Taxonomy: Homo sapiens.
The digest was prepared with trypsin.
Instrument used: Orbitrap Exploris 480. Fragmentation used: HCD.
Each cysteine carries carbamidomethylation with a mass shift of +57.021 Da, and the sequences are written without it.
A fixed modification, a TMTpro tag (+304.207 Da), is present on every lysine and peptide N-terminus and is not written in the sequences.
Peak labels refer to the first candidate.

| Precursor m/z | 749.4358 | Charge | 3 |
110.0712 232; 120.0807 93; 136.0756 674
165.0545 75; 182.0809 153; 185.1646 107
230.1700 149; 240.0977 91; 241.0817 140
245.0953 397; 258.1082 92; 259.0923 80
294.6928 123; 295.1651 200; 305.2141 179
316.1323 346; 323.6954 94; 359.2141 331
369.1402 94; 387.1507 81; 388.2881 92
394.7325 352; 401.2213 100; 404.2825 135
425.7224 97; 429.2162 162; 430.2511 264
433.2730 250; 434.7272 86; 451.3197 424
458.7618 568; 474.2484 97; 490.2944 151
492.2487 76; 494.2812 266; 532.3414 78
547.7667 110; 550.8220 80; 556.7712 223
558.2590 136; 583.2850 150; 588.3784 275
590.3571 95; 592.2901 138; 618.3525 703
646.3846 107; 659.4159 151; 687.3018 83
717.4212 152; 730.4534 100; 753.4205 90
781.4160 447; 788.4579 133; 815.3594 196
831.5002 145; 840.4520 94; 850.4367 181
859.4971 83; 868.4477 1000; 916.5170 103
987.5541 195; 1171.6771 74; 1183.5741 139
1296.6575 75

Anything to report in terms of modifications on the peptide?
No, there is none to report.

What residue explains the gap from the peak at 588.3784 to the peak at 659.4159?
The interval measures 71.0375 and matches alanine (A), residue mass 71.0371.

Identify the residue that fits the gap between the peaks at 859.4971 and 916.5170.
The difference is 57.0199, which corresponds to glycine (G), residue mass 57.0215.

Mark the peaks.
{"451.3197": "y(1) +K", "588.3784": "y(2) +H", "294.6928": "y(2)++", "659.4159": "y(3) +A", "730.4534": "y(4) +A", "831.5002": "y(5) +T", "404.2825": "b(1) +V", "532.3414": "b(2) +Q", "646.3846": "b(3) +N", "717.4212": "b(4) +A", "788.4579": "b(5) +A", "859.4971": "b(6) +A", "916.5170": "b(7) +G", "987.5541": "b(8) +A", "1171.6771": "b(10) +LA", "110.0712": "H immonium", "305.2141": "cleaved tag"}

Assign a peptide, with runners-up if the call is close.
VQNAAAGALAMLTAAHK, 99%

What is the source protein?
Protein unc-45 homolog B (UNC45B, Q8IWX7), residues 820 to 836.

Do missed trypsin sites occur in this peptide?
None were missed.

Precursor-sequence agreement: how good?
theoretical_mz=749.4360; error=-0.3 ppm.

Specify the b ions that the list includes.
b1, b2, b3, b4, b5, b6, b7, b8 and b10.